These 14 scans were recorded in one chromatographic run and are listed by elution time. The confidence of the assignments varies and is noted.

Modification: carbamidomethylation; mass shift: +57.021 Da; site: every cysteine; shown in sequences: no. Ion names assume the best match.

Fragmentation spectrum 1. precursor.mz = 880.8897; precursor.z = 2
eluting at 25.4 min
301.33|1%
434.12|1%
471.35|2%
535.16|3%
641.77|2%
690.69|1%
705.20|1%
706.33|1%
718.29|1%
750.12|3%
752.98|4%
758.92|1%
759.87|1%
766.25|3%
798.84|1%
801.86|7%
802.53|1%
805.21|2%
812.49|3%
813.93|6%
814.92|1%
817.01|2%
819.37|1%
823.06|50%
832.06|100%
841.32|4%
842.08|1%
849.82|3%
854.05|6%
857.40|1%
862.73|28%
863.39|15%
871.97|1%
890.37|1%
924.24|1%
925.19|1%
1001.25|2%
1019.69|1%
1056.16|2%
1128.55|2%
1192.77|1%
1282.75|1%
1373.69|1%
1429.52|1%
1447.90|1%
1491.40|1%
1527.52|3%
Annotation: 535.16: y5, 752.98: y16-H3PO4++, 801.86: y16++, 832.06: precursor-H3PO4++, 854.05: b9-NH3, 1001.25: y10-NH3, 1056.16: b11, 1128.55: b13-H3PO4, 1429.52: b16-H3PO4
Likeliest peptide: GTGGS[Phospho]ESSKANGLTAESK, 0.65; or GTGGSESS[Phospho]KANGLTAESK, 0.20; or GTGGSES[Phospho]SKANGLTAESK, 0.15
Localization is not certain.

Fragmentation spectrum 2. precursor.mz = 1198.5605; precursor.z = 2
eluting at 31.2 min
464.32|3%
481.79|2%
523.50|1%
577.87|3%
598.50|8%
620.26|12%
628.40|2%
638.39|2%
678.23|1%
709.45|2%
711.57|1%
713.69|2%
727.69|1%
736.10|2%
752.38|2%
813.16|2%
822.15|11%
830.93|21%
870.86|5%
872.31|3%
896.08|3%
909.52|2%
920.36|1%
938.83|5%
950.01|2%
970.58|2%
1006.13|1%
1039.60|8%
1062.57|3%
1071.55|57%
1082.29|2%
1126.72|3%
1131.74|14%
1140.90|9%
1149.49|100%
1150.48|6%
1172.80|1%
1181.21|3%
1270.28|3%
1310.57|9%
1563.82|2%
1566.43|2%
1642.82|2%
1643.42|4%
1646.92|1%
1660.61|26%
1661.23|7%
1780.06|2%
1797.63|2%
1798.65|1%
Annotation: 598.50: y5, 638.39: b7-H3PO4, 736.10: b7, 822.15: y16-H2O++, 830.93: y16++, 872.31: b9-H2O, 1039.60: y9, 1071.55: y21++, 1126.72: y10, 1149.49: precursor-H3PO4++, 1310.57: y12, 1563.82: y15, 1642.82: y16-H2O, 1660.61: y16
Likeliest peptide: SS[Phospho]PPATDPGPVPSSPSQEPPTKR, 0.80; or S[Phospho]SPPATDPGPVPSSPSQEPPTKR, 0.20
Localization is not certain.
From protein: UBX domain-containing protein 1 (Ubxn1, Q922Y1)

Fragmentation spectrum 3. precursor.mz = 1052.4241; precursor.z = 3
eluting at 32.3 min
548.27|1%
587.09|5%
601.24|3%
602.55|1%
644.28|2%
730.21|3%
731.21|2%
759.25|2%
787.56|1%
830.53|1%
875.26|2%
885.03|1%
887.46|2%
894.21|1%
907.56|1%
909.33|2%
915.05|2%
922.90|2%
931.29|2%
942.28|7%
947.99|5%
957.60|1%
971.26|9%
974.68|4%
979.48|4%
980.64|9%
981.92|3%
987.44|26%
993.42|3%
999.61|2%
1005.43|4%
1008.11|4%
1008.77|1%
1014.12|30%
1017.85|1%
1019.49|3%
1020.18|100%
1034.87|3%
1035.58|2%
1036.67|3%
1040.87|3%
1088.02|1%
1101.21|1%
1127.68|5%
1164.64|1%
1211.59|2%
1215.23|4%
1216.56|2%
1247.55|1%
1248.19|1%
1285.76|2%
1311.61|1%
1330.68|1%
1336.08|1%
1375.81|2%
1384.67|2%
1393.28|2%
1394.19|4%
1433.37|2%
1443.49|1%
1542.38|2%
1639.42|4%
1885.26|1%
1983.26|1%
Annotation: 601.24: y5, 644.28: y11++, 730.21: y6, 731.21: y6 isotope, 942.28: y23+++, 947.99: y24-H3PO4+++, 971.26: y16++, 979.48: y17-H3PO4++, 980.64: y24+++, 1019.49: y17-H2O++, 1020.18: precursor-H3PO4+++, 1035.58: b17++, 1215.23: b10, 1393.28: b24-H3PO4++, 1639.42: b13
Likeliest peptide: TDDS[Phospho]QEKTDDS[Phospho]QETQDSQKVELSEPR, 0.35; or T[Phospho]DDSQEKTDDS[Phospho]QETQDSQKVELSEPR, 0.35; or TDDSQEKT[Phospho]DDS[Phospho]QETQDSQKVELSEPR, 0.15
Localization is not certain.
From protein: DNA replication licensing factor MCM3 (Mcm3, P25206)

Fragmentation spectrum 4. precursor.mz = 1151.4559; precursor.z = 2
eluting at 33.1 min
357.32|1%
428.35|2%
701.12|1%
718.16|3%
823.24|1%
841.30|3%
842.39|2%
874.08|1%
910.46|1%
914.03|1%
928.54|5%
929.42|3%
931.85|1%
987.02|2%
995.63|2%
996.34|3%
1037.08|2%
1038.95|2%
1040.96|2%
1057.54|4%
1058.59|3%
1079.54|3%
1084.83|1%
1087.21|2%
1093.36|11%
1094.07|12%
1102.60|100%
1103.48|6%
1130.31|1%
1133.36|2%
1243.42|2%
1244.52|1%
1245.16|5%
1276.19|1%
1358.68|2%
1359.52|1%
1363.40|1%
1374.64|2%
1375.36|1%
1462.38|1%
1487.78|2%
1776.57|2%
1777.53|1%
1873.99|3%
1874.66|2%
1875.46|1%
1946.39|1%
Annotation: 357.32: y3, 428.35: y4, 718.16: b7-H3PO4, 841.30: y9, 842.39: y9 isotope, 928.54: y10, 929.42: y10 isotope, 987.02: y19-H2O++, 996.34: y19++, 1057.54: y11, 1058.59: y11 isotope, 1079.54: y20++, 1102.60: precursor-H3PO4++, 1776.57: b18-H3PO4, 1777.53: b18-H3PO4 isotope, 1874.66: b18, 1875.46: b18 isotope
Likeliest peptide: SGS[Phospho]EDEMKDADESPGSGDAPLK, 0.80; or S[Phospho]GSEDEMKDADESPGSGDAPLK, 0.20
Localization is not certain.
From protein: Calmegin (Clgn, P52194)

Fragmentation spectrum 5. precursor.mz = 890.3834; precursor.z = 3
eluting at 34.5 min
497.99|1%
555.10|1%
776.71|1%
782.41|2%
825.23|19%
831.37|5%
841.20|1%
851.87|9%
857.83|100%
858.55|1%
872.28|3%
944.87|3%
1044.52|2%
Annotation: 857.83: precursor-H3PO4+++, 944.87: y16++
Likeliest peptide: [Acetyl]-S[Phospho]DQEAKPS[Phospho]TEDLGDKKEGEYIK, 0.25; or [Acetyl]-S[Phospho]DQEAKPST[Phospho]EDLGDKKEGEYIK, 0.15; or [Acetyl]-S[Phospho]DQEAKPSTEDLGDKKEGEY[Phospho]IK, 0.15
Localization is not certain.

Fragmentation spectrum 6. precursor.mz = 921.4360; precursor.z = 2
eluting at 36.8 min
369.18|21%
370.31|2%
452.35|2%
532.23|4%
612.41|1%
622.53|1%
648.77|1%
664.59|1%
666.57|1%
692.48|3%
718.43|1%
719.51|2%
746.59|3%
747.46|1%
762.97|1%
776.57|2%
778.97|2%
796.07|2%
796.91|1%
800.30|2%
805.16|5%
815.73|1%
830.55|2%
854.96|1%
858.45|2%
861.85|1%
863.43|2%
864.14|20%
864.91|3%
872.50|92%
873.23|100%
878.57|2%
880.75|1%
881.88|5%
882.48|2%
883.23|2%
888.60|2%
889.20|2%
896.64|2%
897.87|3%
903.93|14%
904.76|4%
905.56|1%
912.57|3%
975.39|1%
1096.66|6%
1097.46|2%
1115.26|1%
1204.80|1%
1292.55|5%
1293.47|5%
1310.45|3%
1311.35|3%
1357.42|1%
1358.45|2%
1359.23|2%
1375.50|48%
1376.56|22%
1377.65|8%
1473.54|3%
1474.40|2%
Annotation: 369.18: y3, 370.31: y3 isotope, 452.35: y4-H3PO4, 532.23: y4-H2O, 872.50: precursor-H3PO4++, 883.23: b8, 1096.66: b10, 1292.55: b12, 1293.47: b12 isotope, 1375.50: b13-H3PO4, 1376.56: b13-H3PO4 isotope, 1473.54: b13, 1474.40: b13 isotope
Likeliest peptide: YQYGGLNSGRPVT[Phospho]PPR, 0.90
From protein: Serine/threonine-protein phosphatase PP1-beta catalytic subunit (Ppp1cb, P62141)

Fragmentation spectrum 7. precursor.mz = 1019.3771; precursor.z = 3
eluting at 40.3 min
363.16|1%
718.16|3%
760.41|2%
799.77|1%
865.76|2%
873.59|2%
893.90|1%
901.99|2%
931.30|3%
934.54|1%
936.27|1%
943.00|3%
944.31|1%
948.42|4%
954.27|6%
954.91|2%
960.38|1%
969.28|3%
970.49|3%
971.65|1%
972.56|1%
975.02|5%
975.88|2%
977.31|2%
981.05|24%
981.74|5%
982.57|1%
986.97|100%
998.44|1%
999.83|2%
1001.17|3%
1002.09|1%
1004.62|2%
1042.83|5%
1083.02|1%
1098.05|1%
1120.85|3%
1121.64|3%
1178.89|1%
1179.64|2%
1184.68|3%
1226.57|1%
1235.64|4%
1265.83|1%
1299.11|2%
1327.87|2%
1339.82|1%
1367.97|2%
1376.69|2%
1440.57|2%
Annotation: 718.16: b6-H3PO4, 865.76: b13++, 954.27: b7-H2O, 986.97: precursor-H3PO4+++, 1042.83: y17++, 1120.85: y18++, 1184.68: b19++, 1235.64: y20++, 1327.87: y22-H3PO4++, 1376.69: y22++
Likeliest peptide: S[Phospho]HS[Phospho]DNDRPNCSWNTQYSSAYYTSR, 0.85; or S[Phospho]HSDNDRPNCS[Phospho]WNTQYSSAYYTSR, 0.10
Localization is not certain.
From protein: Isoform 3 of Serine/arginine-rich splicing factor 10 (Srsf10, Q9R0U0-3)

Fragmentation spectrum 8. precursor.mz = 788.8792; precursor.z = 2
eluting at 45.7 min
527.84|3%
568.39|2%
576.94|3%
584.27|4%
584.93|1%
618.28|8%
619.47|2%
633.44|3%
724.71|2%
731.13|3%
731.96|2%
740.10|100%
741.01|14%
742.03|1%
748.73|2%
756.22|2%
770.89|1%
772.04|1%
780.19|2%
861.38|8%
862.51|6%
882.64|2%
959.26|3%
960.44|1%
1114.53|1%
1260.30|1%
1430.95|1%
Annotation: 527.84: y10-H3PO4++, 576.94: y10++, 584.27: y11-H3PO4++, 618.28: y6, 619.47: y6 isotope, 633.44: y11++, 740.10: precursor-H3PO4++, 861.38: b8-H3PO4, 862.51: b8-H3PO4 isotope, 959.26: b8, 960.44: b8 isotope
Likeliest peptide: [Gln->pyro-Glu]-QAELPNRS[Phospho]PGFGIK, 0.90
From protein: Pre-mRNA-processing factor 40 homolog B (Prpf40b, Q80W14)

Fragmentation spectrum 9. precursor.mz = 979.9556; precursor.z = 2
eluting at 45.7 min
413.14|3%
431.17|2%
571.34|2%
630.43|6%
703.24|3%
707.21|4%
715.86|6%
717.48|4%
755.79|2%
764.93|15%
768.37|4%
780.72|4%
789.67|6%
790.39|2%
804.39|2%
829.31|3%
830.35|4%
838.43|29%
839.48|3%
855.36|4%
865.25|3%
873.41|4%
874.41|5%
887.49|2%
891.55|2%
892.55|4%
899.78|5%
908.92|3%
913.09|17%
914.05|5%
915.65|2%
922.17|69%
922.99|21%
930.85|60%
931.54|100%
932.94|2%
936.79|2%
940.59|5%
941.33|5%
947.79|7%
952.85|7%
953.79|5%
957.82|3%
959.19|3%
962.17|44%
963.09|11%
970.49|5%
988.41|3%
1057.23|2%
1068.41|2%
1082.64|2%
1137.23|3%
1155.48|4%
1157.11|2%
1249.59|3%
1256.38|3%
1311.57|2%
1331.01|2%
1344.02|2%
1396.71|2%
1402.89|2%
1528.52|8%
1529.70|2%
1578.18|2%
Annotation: 413.14: b3-H2O, 431.17: b3, 630.43: y6, 703.24: b6, 715.86: y15-H3PO4++, 717.48: y7, 764.93: y15++, 804.39: b7, 838.43: y16++, 874.41: b8-NH3, 930.85: precursor-H3PO4++, 988.41: b9, 1068.41: y10, 1155.48: y11, 1311.57: b12-H2O
Likeliest peptide: WPFSGKTSPSS[Phospho]SPASLSR, 0.35; or WPFSGKTSPS[Phospho]SSPASLSR, 0.25; or WPFSGKTSPSSS[Phospho]PASLSR, 0.25; or WPFSGKTS[Phospho]PSSSPASLSR, 0.05
Localization is not certain.
From protein: Choline-phosphate cytidylyltransferase A (Pcyt1a, P49586)

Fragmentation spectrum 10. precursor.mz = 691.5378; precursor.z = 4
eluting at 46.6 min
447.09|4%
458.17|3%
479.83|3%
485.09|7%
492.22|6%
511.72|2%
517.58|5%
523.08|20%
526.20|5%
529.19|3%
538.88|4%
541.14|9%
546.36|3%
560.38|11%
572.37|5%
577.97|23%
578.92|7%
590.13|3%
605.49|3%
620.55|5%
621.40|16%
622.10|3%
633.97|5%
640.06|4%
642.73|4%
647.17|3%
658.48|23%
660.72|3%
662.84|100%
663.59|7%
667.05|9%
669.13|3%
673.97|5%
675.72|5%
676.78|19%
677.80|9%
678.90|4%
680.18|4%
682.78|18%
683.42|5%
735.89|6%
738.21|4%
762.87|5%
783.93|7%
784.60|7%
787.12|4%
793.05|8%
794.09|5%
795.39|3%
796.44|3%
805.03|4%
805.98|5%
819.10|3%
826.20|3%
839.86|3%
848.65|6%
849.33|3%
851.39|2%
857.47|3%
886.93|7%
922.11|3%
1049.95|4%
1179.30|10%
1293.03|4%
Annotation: 523.08: y15-H2O+++, 541.14: b10-H3PO4++, 577.97: y11++, 621.40: y12++, 667.05: precursor-H3PO4++++, 676.78: y13-H2O++ or y13-NH3++, 735.89: y14++, 793.05: y15++, 1179.30: b10
Likeliest peptide: HGS[Phospho]GADS[Phospho]DYENTQSGDPLLGLEGKR, 0.85
From protein: ARF GTPase-activating protein GIT1 (Git1, Q68FF6)

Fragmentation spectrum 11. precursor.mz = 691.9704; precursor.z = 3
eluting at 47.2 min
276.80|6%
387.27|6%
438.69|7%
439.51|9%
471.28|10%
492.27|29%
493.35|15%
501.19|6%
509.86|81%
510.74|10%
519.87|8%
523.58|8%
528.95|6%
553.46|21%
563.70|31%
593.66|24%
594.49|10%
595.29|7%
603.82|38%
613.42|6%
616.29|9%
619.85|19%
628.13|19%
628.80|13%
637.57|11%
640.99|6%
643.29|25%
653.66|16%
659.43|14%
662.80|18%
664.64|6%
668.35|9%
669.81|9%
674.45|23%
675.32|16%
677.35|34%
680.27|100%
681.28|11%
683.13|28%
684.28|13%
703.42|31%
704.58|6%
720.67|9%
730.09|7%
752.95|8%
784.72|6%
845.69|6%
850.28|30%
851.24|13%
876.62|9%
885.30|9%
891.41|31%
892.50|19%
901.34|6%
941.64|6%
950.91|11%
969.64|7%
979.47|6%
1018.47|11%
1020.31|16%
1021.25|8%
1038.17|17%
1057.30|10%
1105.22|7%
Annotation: 501.19: b4, 509.86: y9++, 519.87: b8-H2O++, 553.46: y10++, 563.70: b10-H3PO4++, 603.82: b10-H2O++, 616.29: y5, 637.57: b11-H3PO4++, 659.43: precursor-H3PO4+++, 668.35: b5, 677.35: b11-H2O++, 703.42: y6, 704.58: y6 isotope, 730.09: b12++, 850.28: y7, 851.24: y7 isotope, 901.34: b16-H3PO4++, 1018.47: y9
Likeliest peptide: ETRNS[Phospho]WDSPAFSNDVIR, 0.75; or ET[Phospho]RNSWDSPAFSNDVIR, 0.15
Localization is not certain.
From protein: IQ motif and SEC7 domain-containing protein 1 (Iqsec1, Q8R0S2)

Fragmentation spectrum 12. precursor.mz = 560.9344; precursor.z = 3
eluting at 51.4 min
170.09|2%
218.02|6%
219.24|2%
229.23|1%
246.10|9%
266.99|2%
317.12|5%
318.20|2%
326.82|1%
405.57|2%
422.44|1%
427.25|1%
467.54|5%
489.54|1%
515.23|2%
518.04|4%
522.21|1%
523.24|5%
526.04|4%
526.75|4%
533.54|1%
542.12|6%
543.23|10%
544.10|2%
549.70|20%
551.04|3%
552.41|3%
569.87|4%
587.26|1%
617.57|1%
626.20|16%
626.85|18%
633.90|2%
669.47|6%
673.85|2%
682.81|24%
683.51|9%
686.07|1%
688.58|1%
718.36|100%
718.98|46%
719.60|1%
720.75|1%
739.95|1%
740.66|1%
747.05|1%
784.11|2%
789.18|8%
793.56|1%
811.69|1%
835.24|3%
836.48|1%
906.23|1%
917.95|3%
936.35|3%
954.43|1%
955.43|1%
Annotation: 218.02: a2, 246.10: y2 or b2, 317.12: b3, 405.57: y6++, 523.24: y13+++, 543.23: b5, 544.10: b5 isotope, 569.87: y9++, 626.20: y10++, 673.85: y11-H2O++, 682.81: y11++, 718.36: y12++ or b12++
Likeliest peptide: NMALLSQLYHS[Phospho]PAR, 0.65; or NMALLS[Phospho]QLYHSPAR, 0.15; or NMALLSQLY[Phospho]HSPAR, 0.15
Localization is not certain.
From protein: ELAV-like protein 1 (Elavl1, P70372)

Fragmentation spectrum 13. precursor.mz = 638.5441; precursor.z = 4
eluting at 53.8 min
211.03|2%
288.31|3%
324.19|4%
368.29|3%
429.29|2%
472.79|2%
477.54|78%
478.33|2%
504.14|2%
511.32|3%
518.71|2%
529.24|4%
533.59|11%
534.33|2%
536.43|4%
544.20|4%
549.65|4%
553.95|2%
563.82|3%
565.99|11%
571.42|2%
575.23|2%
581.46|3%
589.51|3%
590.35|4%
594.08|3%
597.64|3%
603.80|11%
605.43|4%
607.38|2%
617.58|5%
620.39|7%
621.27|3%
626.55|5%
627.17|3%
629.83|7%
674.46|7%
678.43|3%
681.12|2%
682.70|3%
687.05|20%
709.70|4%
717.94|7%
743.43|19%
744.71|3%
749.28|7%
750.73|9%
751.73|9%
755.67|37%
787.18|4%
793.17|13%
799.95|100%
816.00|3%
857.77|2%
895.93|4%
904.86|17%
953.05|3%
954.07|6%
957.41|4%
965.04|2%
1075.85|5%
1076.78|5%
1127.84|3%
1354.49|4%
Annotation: 288.31: y2, 324.19: b2, 477.54: y8++, 511.32: y4-H2O, 529.24: y4, 533.59: b13+++ or b14-H3PO4+++, 565.99: b14+++, 590.35: y10++, 603.80: b15+++, 687.05: b11++, 743.43: y6, 750.73: b13-H3PO4++, 755.67: b19+++, 793.17: b20+++, 799.95: b13++, 904.86: b15++, 1075.85: b18++, 1354.49: b11-H2O
Likeliest peptide: S[Phospho]RS[Phospho]PPDRDATEPEPLVDQLIR, 0.70; or SRS[Phospho]PPDRDAT[Phospho]EPEPLVDQLIR, 0.15; or S[Phospho]RSPPDRDAT[Phospho]EPEPLVDQLIR, 0.10
Localization is not certain.
From protein: F-box/WD repeat-containing protein 8 (Fbxw8, Q8BIA4)

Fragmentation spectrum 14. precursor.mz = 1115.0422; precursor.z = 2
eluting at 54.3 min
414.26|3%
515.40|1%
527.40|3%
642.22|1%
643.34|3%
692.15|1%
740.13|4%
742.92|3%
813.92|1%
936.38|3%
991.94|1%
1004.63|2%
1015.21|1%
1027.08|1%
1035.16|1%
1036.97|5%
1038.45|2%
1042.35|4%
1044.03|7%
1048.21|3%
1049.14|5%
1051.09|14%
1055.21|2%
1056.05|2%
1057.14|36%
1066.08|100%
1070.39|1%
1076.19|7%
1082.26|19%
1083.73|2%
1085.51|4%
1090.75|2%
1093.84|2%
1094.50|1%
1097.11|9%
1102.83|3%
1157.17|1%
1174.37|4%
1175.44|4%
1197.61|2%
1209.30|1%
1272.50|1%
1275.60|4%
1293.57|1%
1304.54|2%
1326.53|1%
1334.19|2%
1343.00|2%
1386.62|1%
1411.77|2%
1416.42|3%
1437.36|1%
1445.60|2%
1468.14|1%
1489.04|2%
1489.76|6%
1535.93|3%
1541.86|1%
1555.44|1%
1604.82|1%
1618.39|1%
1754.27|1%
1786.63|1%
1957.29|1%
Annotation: 414.26: b4-H3PO4, 527.40: b5-H3PO4, 642.22: b6-H3PO4, 643.34: y5, 740.13: b6, 936.38: b8-H2O, 1036.97: y18++, 1038.45: b9-NH3, 1066.08: precursor-H3PO4++, 1094.50: b10-H2O, 1275.60: y11, 1489.76: y13
Likeliest peptide: RTSS[Phospho]LDTITGPYLTGQWPR, 0.50; or RTS[Phospho]SLDTITGPYLTGQWPR, 0.35; or RT[Phospho]SSLDTITGPYLTGQWPR, 0.15
Localization is not certain.
From protein: Glucocorticoid-induced transcript 1 protein (Glcci1, Q8K3I9)

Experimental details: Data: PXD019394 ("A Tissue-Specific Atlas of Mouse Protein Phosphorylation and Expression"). The origin of the sample is Mus musculus. The sample: run type: fraction series; material: testis; extract: phosphopeptides, SCX-IMAC enrichment; fraction: 8. Enzyme: trypsin. Instrument = LTQ Orbitrap; fragmentation = CID. Fragment masses are of low resolution, good to about 0.5 m/z.